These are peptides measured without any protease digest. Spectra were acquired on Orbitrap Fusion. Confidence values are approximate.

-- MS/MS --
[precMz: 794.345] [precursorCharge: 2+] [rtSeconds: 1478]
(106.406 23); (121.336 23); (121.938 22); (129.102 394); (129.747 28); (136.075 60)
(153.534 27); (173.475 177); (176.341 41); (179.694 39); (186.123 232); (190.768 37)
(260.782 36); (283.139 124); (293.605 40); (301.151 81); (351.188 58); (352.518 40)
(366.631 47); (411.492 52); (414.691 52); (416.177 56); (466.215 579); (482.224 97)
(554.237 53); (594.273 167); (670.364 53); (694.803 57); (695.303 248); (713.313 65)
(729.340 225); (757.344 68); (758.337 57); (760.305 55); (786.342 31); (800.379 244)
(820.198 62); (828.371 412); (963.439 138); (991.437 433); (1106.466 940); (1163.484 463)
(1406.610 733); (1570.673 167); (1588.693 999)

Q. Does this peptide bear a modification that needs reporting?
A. No reportable modification.

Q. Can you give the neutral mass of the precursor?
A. 1586.675 Da, i.e. (m/z − 1.00728) × 2.

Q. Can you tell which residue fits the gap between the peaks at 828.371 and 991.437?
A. Measured gap 163.066 versus residue mass 163.063: a match to tyrosine (Y).

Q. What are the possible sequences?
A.
1. RGHDQYAYDGKDY, 0.99

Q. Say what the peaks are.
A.
m/z 136.075: imm Y
m/z 186.123: GK internal
m/z 301.151: DGK internal
m/z 351.188: b3+
m/z 414.691: b7++
m/z 416.177: y7++
m/z 466.215: b4+
m/z 482.224: y4+
m/z 594.273: b5+
m/z 694.803: b12-H2O++
m/z 729.340: a6+
m/z 757.344: b6+
m/z 760.305: y6+
m/z 800.379: a7+
m/z 828.371: b7+
m/z 963.439: a8+
m/z 991.437: b8+
m/z 1106.466: b9+
m/z 1163.484: b10+
m/z 1406.610: b12+